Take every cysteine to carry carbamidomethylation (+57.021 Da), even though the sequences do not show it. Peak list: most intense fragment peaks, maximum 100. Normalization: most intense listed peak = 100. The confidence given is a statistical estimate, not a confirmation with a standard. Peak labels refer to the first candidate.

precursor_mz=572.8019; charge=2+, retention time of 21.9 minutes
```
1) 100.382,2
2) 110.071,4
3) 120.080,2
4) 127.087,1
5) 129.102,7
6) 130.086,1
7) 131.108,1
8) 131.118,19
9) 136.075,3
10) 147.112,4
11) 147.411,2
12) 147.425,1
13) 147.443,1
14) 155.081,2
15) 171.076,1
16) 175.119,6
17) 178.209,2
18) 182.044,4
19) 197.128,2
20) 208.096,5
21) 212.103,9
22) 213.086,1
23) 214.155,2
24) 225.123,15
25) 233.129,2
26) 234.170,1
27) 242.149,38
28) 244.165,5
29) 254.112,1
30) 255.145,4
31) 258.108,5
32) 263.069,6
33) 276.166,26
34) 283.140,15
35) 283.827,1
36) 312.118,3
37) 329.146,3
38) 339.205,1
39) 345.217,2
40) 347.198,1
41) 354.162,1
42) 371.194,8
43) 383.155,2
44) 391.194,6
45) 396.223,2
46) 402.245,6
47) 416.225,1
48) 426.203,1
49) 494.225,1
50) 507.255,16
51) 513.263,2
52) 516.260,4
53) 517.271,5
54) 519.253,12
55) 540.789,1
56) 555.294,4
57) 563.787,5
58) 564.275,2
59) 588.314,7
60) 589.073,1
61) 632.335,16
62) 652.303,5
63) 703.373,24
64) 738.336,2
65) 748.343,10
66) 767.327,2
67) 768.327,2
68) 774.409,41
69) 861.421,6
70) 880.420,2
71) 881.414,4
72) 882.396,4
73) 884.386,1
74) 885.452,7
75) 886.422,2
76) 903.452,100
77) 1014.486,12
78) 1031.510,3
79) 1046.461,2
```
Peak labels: y1 at 175.119; a2 at 214.155; b2-NH3 at 225.123; b2 at 242.149; internal QE at 258.108; y2 at 276.166; internal QEA at 329.146; b3-NH3 at 354.162; b3 at 371.194; y3 at 391.194; y9-H2O^2 at 507.255; b5 at 513.263; y9^2 at 516.260; y4 at 519.253; y5 at 632.335; y6 at 703.373; y7 at 774.409; y8-NH3 at 886.422; y8 at 903.452; y9-NH3 at 1014.486; y9 at 1031.510
Putative peptide: LQEAALQDTR, probability 99%
Modifications: none
Explained intensity: 63%
Bonds covered: 9 of 9
Specificity: one end was not made by the enzyme
Stretches of unproven order: none

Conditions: Conditions of this sample: run type: standard; material: synthetic tryptic peptide pool. Acquisition details: instrument Orbitrap Fusion ETD, fragmentation HCD. Origin: chemical peptide synthesis.